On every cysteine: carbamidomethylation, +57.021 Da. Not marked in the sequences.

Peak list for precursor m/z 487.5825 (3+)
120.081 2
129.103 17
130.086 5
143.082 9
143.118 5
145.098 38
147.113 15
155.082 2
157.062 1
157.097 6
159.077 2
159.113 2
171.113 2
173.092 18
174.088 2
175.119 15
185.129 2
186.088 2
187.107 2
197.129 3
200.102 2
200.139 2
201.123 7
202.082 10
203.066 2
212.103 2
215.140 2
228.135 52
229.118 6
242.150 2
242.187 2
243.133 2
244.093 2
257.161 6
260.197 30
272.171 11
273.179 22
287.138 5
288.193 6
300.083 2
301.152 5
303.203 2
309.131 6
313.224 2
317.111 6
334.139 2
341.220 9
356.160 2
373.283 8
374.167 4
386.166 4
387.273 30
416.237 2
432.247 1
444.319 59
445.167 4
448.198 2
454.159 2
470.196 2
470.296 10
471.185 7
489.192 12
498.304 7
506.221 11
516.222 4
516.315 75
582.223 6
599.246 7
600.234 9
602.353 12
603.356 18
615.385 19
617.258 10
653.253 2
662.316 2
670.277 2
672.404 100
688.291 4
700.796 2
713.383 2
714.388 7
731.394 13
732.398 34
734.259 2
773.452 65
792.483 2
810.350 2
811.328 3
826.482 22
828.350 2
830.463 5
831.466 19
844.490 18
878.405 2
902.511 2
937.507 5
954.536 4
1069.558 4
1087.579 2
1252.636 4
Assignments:
175.119 y1+ +R
387.273 y3+ +IV
516.315 y4+ +E
615.385 y5+ +V
672.404 y6+ +G
773.452 y7+ +T
844.490 y8+ +A
1087.579 y10+ +DQ
173.092 b2+ +TA
287.138 b3+ +N
374.167 b4+ +S
489.192 b5+ +D
617.258 b6+ +Q
688.291 b7+ +A
257.161 y2-NH3+
498.304 y4-H2O+
826.482 y8-H2O+
954.536 y9-H2O+
1069.558 y10-H2O+
155.082 b2-H2O+
356.160 b4-H2O+
471.185 b5-H2O+
599.246 b6-H2O+
670.277 b7-H2O+
828.350 b9-H2O+
145.098 a2+
129.103 GV-CO internal
157.097 GV internal
159.077 TG internal
174.088 NS-CO internal
186.088 AN internal
200.102 QA internal
201.123 VE-CO internal
202.082 NS internal
203.066 SD internal
215.140 EI-CO internal
229.118 VE internal
243.133 EI internal
244.093 DQ internal
301.152 QAT internal
317.111 NSD internal
445.167 NSDQ internal
Suggested sequence: TANSDQATGVEIVR (99%)
Molecular formula: C59H101N19O24 | Precursor error: -0.7 ppm | Intensity explained: 55% | Bond coverage: 11 of 13 | Order not shown by the fragments: T1-A2, I12-V13

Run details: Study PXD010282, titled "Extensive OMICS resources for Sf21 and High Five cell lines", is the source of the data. Species listed for the study: Spodoptera frugiperda and Trichoplusia ni. Sample conditions: strain: High Five; material: cells; extract: tryptic peptides, high pH reversed-phase prefractionated; method: MaxQuant Andromeda peak list, HCD FTMS. The enzyme used for digestion was trypsin. The software merged each recognised isotope cluster into one peak at charge 1.